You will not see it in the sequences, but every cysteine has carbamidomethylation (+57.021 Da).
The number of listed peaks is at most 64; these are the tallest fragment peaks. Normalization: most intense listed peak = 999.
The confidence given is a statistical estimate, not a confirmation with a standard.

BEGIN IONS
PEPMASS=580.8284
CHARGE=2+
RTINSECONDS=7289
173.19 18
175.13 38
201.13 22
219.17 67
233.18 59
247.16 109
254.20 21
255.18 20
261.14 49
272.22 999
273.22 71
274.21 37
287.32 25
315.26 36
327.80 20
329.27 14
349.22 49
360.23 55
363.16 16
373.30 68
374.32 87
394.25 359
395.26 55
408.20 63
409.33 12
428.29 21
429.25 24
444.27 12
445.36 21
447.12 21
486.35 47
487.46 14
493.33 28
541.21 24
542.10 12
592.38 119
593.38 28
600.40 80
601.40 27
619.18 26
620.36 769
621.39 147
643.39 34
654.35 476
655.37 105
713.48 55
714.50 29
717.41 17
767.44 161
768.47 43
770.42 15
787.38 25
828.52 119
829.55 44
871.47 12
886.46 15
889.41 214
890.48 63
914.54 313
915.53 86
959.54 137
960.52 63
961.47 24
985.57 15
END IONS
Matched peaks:
272.22  y2
620.36  b5
654.35  y6
394.25  b3
914.54  y8
889.41  b8
767.44  y7
621.39  b5 M+1
592.38  a5
247.16  b2
655.37  y6 M+1
915.53  y8 M+1
219.17  a2
890.48  b8 M+1
395.26  b3 M+1
768.47  y7 M+1
175.13  y1
541.21  y5
254.20  y2-H2O
327.80  y6++
717.41  b6
444.27  y4
542.10  y5 M+1
871.47  b8-H2O
Candidate: FVFIIPGDPR
Match probability: 0.99
Modifications: none
Molecular formula: C57H85N13O13
Mass error: +2.8 ppm
Explained intensity: 72%
Species: Bdellovibrio bacteriovorus

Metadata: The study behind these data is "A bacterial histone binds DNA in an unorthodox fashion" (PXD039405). Experimental condition: organism: Bdellovibrio bacteriovorus; material: cells; extract: sucrose gradient top fraction (soluble cytosolic proteins); method: LTQ Orbitrap Velos, CID, 120 min stepped gradient. Digestion enzyme: trypsin. Fragmentation mode: CID. Fragment masses are of low resolution, good to about 0.5 m/z.